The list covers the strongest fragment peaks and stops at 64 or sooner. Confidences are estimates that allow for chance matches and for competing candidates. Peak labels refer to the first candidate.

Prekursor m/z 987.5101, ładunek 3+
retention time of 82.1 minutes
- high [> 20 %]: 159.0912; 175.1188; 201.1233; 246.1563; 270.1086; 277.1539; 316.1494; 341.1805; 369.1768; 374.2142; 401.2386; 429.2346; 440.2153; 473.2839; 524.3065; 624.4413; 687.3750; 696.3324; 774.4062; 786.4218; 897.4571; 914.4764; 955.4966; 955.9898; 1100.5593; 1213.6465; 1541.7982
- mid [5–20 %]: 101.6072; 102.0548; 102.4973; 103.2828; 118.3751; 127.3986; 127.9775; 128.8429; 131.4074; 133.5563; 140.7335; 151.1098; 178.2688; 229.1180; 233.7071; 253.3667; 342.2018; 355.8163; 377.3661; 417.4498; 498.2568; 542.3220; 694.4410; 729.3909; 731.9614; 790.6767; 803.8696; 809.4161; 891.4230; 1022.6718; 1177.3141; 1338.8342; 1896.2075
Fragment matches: y1 at 175.1188, y2 at 246.1563, y3 at 374.2142, y4 at 473.2839, y7 at 786.4218, y8 at 914.4764, y9 at 1100.5593, y10 at 1213.6465, b2 at 201.1233, b3 at 316.1494, b4 at 429.2346, b5 at 542.3220, y8-NH3 at 897.4571, b5-H2O at 524.3065, b6-H2O at 687.3750, b7-H2O at 774.4062, a4 at 401.2386, int. DL at 229.1180, int. PGD at 270.1086, int. LY at 277.1539, int. DLL at 342.2018, int. PGDV at 369.1768, int. PGDVA at 440.2153, imm(W) at 159.0912
Putative peptide: TVDLLYSIFPGDVAQQLWQGQQVQAR
Conf.: 99%
Mods: none; Error: -3.6 ppm; Explained intensity: 60%; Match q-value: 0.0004; Protein: Guanylate cyclase soluble subunit alpha-2 (GUCY1A2, P33402); Protein's organism: Homo sapiens; Residues the ladder does not order: T1-V2, Y6-Q16, G20-Q22

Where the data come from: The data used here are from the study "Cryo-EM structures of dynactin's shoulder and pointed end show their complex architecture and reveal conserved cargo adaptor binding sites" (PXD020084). Species: Homo sapiens. Structural study of the dynactin complex combining cryo-EM with crosslinking mass spectrometry to build models of the shoulder and pointed end. Purified dynactin was crosslinked with BS3, digested, and crosslinked peptides were enriched by strong cation exchange and size exclusion chromatography fractionation before LC-MS/MS; crosslinks support subunit assignment. Conditions of this sample: run type: fraction series; material: purified dynactin complex from brain; treatment: BS3 crosslinking; dose: 1.5 mM BS3; time: 2 hours crosslinking at 4 °C; extract: peptide size exclusion crosslink enrichment; fraction: SEC fraction 10. Proteins were cut into peptides with trypsin. Mass spectrometer: Orbitrap Fusion Lumos.